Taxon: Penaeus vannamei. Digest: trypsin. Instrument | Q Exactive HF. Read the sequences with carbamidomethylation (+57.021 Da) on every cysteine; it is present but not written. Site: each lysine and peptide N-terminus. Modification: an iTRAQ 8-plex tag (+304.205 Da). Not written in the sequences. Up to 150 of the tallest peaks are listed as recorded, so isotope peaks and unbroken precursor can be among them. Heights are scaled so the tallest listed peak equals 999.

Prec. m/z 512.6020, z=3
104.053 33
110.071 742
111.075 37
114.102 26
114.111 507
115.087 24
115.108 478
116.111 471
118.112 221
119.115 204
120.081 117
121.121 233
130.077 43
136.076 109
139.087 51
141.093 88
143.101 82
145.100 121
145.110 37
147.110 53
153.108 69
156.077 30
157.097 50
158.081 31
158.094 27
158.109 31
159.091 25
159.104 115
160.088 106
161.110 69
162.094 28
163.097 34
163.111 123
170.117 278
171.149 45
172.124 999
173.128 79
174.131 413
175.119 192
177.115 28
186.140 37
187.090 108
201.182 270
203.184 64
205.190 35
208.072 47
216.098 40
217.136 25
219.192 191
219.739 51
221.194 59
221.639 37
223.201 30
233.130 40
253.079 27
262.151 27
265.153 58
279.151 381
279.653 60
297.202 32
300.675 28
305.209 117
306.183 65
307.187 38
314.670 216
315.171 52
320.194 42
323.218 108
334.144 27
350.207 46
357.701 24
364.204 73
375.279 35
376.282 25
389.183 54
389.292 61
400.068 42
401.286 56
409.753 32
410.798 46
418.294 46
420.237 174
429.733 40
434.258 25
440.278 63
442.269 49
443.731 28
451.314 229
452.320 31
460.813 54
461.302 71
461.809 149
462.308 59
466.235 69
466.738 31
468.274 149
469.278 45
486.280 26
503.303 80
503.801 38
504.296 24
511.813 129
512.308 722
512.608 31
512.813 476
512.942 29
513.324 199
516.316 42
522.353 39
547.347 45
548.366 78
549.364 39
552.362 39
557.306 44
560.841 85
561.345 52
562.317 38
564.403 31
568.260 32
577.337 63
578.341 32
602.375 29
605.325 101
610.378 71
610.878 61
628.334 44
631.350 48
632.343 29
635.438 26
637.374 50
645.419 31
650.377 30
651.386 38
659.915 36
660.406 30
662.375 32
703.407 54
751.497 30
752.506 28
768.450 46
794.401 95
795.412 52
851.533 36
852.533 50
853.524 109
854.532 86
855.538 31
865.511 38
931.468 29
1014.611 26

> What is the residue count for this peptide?
A total of 9 residues.

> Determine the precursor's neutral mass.
1534.784 Da, calculated as (m/z − 1.00728) × 3.

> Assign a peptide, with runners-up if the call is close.
YHHYDDLLR, probability 99%

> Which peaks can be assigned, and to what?
110.071,imm(H)
111.075,imm(H) M+1
114.102,reporter ion
114.111,reporter ion
115.108,reporter ion
116.111,reporter ion
118.112,reporter ion
119.115,reporter ion
121.121,reporter ion
136.076,imm(Y)
158.094,y1-NH3
175.119,y1
401.286,y3
440.278,a1
466.235,y7^2
466.738,y7^2 M+1
468.274,b1
469.278,b1 M+1
516.316,y4
568.260,b6^2
577.337,a2
578.341,a2 M+1
605.325,b2
631.350,y5
794.401,y6
795.412,y6 M+1
931.468,y7

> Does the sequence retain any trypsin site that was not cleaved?
No, none.